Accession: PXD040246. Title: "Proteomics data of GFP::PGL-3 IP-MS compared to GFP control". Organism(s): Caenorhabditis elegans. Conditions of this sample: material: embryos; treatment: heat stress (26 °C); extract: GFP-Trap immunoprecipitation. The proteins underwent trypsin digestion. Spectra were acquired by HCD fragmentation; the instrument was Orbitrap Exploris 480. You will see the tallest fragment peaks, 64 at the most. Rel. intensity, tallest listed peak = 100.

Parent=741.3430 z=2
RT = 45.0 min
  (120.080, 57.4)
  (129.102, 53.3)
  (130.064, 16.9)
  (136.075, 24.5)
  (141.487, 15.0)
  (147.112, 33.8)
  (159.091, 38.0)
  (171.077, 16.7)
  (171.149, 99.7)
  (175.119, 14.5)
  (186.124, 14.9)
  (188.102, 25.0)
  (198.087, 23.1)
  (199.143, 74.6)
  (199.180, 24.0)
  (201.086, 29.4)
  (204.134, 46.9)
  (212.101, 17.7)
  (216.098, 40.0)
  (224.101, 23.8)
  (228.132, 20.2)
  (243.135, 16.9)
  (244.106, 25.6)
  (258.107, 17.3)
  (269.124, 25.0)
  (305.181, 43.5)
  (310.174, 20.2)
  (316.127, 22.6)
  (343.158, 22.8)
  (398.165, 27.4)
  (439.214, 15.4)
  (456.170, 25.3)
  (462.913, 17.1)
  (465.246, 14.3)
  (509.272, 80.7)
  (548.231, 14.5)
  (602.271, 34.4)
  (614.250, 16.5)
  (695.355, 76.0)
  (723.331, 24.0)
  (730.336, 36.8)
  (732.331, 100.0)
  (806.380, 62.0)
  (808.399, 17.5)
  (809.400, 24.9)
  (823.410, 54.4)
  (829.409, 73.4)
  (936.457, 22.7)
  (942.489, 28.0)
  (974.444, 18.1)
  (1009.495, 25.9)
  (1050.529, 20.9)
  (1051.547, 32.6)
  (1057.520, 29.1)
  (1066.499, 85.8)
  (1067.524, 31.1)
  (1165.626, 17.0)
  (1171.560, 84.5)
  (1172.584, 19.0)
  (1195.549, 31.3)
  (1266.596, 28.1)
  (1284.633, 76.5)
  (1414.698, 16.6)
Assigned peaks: 120.080 imm. F; 129.102 y1-H2O+; 147.112 y1+; 159.091 imm. W; 186.124 y2-H2O+; 188.102 a2+; 198.087 b2-H2O+; 201.086 int. AE; 204.134 y2+; 216.098 b2+; 244.106 int. GW; 258.107 int. AEG; 269.124 b3-H2O+; 305.181 y3+; 398.165 b4-H2O+; 456.170 b5-NH3+; 509.272 y5+; 695.355 y6+; 732.331 precursor-H2O++; 806.380 y7-NH3+; 823.410 y7+; 1009.495 y8+; 1066.499 y9+; 1195.549 y10+; 1266.596 y11+
Candidate peptides: {"QSAEGWQWGFTGK": "99%"}
Modified residues: none
Monoisotopic mass: 1480.6735 Da
Bonds covered: 10 of 12
Protein match: Citramalyl-CoA lyase, mitochondrial (C01G10.7, Q93167)
Residues: 242-254
Organism: Caenorhabditis elegans